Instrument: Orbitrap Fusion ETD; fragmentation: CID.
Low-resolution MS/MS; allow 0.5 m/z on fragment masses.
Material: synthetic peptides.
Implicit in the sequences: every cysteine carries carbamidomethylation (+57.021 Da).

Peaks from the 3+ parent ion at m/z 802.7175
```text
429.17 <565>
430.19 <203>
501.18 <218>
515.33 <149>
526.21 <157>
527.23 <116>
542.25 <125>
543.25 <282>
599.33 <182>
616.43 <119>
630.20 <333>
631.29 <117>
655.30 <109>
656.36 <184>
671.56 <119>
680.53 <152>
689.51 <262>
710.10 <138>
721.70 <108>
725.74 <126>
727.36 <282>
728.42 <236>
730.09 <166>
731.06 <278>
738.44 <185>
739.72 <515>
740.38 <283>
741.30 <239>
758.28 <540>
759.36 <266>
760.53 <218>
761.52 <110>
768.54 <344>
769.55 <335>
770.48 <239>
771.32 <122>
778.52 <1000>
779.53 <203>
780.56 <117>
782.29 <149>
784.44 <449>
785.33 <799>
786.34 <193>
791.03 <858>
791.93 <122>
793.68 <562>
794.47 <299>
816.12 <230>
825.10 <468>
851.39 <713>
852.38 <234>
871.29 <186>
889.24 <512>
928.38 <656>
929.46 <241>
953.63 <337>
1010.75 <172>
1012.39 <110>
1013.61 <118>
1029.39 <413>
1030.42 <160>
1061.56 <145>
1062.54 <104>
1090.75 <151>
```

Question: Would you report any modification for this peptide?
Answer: None.

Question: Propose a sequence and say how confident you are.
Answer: ISHTSPDIPLSTQTGIQENCAH
Assignment confidence: confident, 99%

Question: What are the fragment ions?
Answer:
| m/z | ion |
|---|---|
| 778.52 | y14++ |
| 851.39 | b8 |
| 928.38 | y8 |
| 758.28 | y6 |
| 739.72 | b14++ |
| 889.24 | b17++ |
| 825.10 | b16++ |
| 1029.39 | y9 |
| 768.54 | b15++ |
| 953.63 | b18++ |
| 630.20 | y5 |
| 759.36 | y6 M+1 |
| 689.51 | b13++ |
| 929.46 | y8 M+1 |
| 852.38 | b8 M+1 |
| 501.18 | y4 |
| 871.29 | y7 |
| 1010.75 | b19++ |
| 1030.42 | y9 M+1 |
| 526.21 | b5 |
| 1090.75 | b20++ |
| 515.33 | y9++ |
| 1061.56 | b10 |
| 616.43 | b12-H2O++ |
| 631.29 | y5 M+1 |
| 1012.39 | y9-NH3 |
| 1062.54 | b10 M+1 |

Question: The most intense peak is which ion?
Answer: The ion y14++ gives the peak at m/z 778.52; it corresponds to the last 14 residues (PLSTQTGIQENCAH), charge 2+.

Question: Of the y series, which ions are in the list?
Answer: y4, y5, y6, y7, y8, y9 and y14.

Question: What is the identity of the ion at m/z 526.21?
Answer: The identity of the m/z 526.21 peak is b5: the first 5 residues (ISHTS), charge 1+.